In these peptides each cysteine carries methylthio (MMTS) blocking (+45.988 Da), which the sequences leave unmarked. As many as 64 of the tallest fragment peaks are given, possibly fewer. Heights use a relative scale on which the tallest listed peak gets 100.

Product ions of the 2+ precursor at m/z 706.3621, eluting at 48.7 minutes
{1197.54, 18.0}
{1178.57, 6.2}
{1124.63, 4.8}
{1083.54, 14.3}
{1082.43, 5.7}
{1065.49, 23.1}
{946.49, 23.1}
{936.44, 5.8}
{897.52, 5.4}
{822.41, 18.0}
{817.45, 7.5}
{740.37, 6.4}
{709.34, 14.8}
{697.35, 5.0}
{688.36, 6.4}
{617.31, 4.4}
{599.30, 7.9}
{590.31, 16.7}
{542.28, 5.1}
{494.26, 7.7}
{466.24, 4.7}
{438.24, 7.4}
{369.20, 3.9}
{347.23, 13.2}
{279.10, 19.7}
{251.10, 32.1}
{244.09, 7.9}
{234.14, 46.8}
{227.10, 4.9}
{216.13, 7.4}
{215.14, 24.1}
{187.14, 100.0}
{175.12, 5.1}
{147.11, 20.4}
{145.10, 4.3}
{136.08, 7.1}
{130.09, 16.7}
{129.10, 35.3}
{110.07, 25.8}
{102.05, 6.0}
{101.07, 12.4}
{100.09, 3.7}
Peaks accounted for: y1 (147.11); y2 (234.14); y3 (347.23); y5 (590.31); y7 (817.45); y8 (946.49); y9 (1083.54); y9(2+) (542.28); y10(2+) (599.30); b2 (215.14); b4 (466.24); b6 (709.34); b7 (822.41); b8 (936.44); b9 (1065.49); b10 (1178.57); y1-18 (129.10); y1-17 (130.09); y2-18 (216.13); a2 (187.14); a4 (438.24); precursor-18(2+) (697.35); EN internal (244.09); imm. E (102.05); imm. H (110.07)
Best candidate: TINHENINEISK
Confidence: high, 99%
Modifications: none; Monoisotopic mass: 1410.7103 Da; Precursor mass error: -0.5 ppm; Intensity explained: 75%; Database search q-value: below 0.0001; Organism: Saccharomyces cerevisiae; Residues whose order the peaks leave open: T1-I2

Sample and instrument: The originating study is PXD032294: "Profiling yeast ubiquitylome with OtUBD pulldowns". The sample analysed here came from Saccharomyces cerevisiae. Conditions of this sample: material: whole cell lysate, affinity pulldown eluate; medium: YPD; time: mid-exponential phase. Proteolytic enzyme: trypsin. For these measurements the instrument was Q Exactive.